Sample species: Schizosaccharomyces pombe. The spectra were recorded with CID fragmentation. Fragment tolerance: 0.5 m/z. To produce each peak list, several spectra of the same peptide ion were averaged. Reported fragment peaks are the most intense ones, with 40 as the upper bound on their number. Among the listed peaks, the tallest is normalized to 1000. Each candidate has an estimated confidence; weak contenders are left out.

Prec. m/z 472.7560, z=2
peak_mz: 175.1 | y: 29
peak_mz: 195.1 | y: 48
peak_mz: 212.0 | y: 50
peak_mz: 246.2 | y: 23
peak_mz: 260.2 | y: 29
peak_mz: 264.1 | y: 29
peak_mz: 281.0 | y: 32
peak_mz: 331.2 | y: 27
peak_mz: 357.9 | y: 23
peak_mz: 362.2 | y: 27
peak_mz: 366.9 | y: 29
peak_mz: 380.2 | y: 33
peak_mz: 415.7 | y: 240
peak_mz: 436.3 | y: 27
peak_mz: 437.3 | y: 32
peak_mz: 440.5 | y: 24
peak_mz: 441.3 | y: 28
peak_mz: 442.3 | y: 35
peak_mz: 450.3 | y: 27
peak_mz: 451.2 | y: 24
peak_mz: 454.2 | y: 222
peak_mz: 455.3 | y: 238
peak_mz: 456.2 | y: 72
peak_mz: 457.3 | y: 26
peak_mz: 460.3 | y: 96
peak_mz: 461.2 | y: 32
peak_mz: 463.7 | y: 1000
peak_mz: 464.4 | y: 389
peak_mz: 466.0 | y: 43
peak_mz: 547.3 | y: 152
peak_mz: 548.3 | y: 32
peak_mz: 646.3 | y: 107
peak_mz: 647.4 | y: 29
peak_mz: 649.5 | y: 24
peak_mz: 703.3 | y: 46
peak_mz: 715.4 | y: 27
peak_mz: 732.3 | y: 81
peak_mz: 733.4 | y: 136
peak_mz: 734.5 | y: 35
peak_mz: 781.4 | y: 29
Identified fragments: 195.1 [b2-17], 212.0 [b2], 260.2 [y2], 331.2 [y3], 380.2 [b4-18], 415.7 [y8^2], 442.3 [y4-18], 460.3 [y4], 461.2 [y4 isotope], 463.7 [prec-18^2], 547.3 [y5], 548.3 [y5 isotope], 646.3 [y6], 647.4 [y6 isotope], 715.4 [y7-18], 733.4 [y7], 734.5 [y7 isotope], 781.4 [b8-17]
Candidate peptides:
1. NPSVSEAIK - confident
Elemental formula: C40H69N11O15
Calculated mass: 943.4975 Da
Bonds covered: 7 of 8
Organism: Schizosaccharomyces pombe
Residues whose order the peaks leave open: I8-K9